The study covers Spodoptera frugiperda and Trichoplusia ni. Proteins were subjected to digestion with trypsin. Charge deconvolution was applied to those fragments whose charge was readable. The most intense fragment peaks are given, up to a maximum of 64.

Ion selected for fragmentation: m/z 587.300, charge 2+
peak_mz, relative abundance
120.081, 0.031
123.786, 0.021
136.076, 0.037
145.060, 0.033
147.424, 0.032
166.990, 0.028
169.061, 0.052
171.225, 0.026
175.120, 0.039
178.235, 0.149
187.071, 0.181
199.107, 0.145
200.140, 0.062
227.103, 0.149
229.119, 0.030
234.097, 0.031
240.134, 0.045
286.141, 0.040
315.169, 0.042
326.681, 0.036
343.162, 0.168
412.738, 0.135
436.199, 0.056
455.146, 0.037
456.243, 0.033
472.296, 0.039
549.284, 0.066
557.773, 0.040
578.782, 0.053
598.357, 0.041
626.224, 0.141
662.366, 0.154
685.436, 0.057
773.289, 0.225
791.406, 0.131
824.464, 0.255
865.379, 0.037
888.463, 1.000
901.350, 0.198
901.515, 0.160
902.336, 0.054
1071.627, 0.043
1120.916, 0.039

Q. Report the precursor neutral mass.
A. Taking the proton mass 1.00728 off the m/z and then multiplying by 2 gives 1172.585 Da.

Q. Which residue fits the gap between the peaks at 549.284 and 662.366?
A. It works out to 113.082, which fits leucine or isoleucine (L/I) (residue mass 113.084).

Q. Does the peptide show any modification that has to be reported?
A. Reportable modification: yes; oxidation on M9.

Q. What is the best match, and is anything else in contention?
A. {"EGVPEILNM[Oxidation]R": "99%"}

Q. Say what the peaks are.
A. 888.46 -> y7, 824.46 -> y7-CH4SO, 187.07 -> b2, 662.37 -> y5, 227.10 -> internal-PE, 199.11 -> internal-PE-CO, 791.41 -> y6, 549.28 -> y4, 436.20 -> y3, 578.78 -> precursor-NH3^2, 169.06 -> b2-H2O, 286.14 -> b3, 175.12 -> y1

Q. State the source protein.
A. CD109 antigen (LOC118266494, A0A9R0EV50, Spodoptera frugiperda), residues 206 to 215 (not unique: other genes encoding it, 2).

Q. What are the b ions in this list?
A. b2 and b3.

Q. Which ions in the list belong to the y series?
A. y1, y3, y4, y5, y6 and y7.

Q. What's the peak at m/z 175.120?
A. m/z 175.120 represents y1, namely the last residue (R), charge 1+.